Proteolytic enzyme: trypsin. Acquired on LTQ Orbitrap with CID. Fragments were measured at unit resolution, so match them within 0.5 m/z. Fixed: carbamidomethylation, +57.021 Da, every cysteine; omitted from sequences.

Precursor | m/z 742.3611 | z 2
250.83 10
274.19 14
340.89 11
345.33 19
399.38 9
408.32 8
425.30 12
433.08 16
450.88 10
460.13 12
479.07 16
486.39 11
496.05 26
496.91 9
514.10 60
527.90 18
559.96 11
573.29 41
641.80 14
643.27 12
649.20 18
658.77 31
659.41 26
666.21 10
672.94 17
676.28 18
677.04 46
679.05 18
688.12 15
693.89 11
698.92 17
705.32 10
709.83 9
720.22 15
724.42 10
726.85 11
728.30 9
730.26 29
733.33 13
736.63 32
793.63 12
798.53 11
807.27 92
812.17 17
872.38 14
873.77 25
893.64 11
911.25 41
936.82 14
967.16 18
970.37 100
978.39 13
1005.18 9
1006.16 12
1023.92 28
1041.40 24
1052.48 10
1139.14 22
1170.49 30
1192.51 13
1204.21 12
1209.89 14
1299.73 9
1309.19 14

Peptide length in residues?
It contains 13 residues.

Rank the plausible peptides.
SPEEAYAYLDAVR
Assignment confidence: confident, 99%

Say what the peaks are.
274.19 y2+, 460.13 y4+, 496.05 b5-H2O+, 496.91 b5-H2O+ 13C, 514.10 b5+, 573.29 y5+, 649.20 a6+, 677.04 b6+, 698.92 y12++, 720.22 a7+, 730.26 b7-H2O+, 733.33 prec-H2O++, 807.27 y7+, 911.25 b8+, 970.37 y8+, 1041.40 y9+, 1170.49 y10+

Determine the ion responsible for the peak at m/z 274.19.
m/z 274.19 is labelled y2+, which refers to the last 2 residues (VR), charge 1+.

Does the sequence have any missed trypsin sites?
It has none.